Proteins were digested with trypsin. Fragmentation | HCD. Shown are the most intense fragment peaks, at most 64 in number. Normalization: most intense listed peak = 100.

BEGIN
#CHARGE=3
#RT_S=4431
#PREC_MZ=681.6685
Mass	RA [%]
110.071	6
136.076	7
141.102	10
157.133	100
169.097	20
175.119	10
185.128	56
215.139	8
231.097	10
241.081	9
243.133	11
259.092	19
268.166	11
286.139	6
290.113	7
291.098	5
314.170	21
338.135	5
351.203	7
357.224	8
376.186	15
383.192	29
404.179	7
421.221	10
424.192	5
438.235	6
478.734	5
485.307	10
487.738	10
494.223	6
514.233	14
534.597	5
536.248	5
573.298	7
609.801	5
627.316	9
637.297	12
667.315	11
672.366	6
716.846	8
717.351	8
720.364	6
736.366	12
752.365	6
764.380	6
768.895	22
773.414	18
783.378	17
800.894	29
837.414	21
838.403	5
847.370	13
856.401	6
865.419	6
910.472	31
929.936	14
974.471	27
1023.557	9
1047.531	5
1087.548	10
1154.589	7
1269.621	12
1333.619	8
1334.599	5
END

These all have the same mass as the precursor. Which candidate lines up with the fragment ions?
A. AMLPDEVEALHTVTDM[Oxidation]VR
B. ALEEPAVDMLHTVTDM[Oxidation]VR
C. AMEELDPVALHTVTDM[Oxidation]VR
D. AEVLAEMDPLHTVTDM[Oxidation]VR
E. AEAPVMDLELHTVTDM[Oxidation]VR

B. Matches (b and y ions) = 9 for A, 19 for B, 9 for C, 9 for D and 9 for E.

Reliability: 99%
Peak annotations: y1 +R at 175.12; y3 +M[Oxidation]V at 421.22; y4 +D at 536.25; y5 +T at 637.30; y6 +V at 736.37; y7 +T at 837.41; y8 +H at 974.47; y8 2+ at 487.74; y9 +L at 1087.55; y10 2+ +M at 609.80; y11 +D at 1333.62; y11 2+ at 667.32; y12 2+ +V at 716.85; y13 2+ +A at 752.37; y14 2+ +P at 800.89; y15 2+ +E at 865.42; y16 2+ +E at 929.94; b2 +AL at 185.13; b3 +E at 314.17; y3-CH4SO at 357.22; y5-CH4SO at 573.30; y6-CH4SO at 672.37; y7-CH4SO at 773.41; y8-CH4SO at 910.47; y8-H2O 2+ at 478.73; y9-CH4SO at 1023.56; y10-CH4SO at 1154.59; y11-CH4SO at 1269.62; y13-CH4SO 2+ at 720.36; y14-CH4SO 2+ at 768.90; y15-H2O 2+ at 856.40; a2 at 157.13; internal PA-CO at 141.10; internal PA at 169.10; internal LE-CO at 215.14; internal EE-CO at 231.10; internal EE-H2O at 241.08; internal LE at 243.13; internal EE at 259.09; internal PAV at 268.17; internal AVD at 286.14; internal PAVD at 383.19; internal PAVDM at 514.23; internal PAVDML at 627.32; immonium H at 110.07; y12 2+ isotope at 717.35